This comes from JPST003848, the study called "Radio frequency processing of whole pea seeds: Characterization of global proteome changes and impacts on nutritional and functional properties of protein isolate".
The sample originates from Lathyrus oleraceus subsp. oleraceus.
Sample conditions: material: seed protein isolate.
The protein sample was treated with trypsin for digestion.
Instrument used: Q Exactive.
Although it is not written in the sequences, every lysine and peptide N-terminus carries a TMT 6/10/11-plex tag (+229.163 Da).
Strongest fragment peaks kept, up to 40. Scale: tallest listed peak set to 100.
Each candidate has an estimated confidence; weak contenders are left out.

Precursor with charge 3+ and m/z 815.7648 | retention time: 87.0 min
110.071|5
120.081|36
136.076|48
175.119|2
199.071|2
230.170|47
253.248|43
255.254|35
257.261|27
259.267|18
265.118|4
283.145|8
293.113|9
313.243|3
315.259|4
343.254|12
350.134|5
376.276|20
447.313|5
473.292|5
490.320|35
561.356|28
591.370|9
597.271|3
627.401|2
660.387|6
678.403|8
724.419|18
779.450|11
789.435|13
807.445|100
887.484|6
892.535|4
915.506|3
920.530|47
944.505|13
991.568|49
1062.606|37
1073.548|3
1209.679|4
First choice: LFTSEIAAFYEGYYANK
Confidence: very strong
Runners-up: none in contention
Modified residues: only the fixed ones | Molecular formula: C111[13C]8H171N21[15N]2O32 | Monoisotopic mass: 2444.2670 Da | Precursor mass error: +2.3 ppm | Share of listed intensity explained: 79% | Order taken from the database: A15-N16
Assigned peaks: immonium F 120.08 | immonium Y 136.08 | tag ion 230.17 | internal YE-CO 265.12 | internal YE 293.11 | a1 315.26 | b1 343.25 | internal YEG 350.13 | y1 376.28 | y2-NH3 473.29 | b2 490.32 | y3 561.36 | b3 591.37 | b4-H2O 660.39 | b4 678.40 | y4 724.42 | a5 779.45 | b5-H2O 789.44 | b5 807.45 | y5 887.48 | a6 892.54 | b6 920.53 | y6 944.51 | b7 991.57 | b8 1062.61 | y7 1073.55 | b9 1209.68